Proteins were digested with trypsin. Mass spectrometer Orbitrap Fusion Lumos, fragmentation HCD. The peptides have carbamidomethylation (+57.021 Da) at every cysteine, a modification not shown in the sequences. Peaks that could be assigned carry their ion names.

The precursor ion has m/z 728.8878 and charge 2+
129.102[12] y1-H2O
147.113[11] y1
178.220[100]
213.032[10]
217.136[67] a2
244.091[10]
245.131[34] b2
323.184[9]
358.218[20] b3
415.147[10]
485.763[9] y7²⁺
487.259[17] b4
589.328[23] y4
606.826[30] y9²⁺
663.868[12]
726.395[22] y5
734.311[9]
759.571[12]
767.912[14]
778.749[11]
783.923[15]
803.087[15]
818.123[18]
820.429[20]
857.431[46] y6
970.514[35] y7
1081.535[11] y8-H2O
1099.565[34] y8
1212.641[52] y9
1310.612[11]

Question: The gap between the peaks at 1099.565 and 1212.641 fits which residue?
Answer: The gap equals 113.076 and corresponds to leucine or isoleucine (L/I), which has a residue mass of 113.084.

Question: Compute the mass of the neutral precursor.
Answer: First m/z − 1.00728, then × 2: 1455.761 Da.

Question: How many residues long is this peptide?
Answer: The peptide is 11 residues long.

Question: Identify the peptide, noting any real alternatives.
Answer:
- MILEIMHK[+114.0429]EAK: 99%

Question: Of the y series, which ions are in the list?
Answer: y1, y4, y5, y6, y7, y8 and y9.

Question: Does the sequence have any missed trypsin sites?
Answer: No site was missed.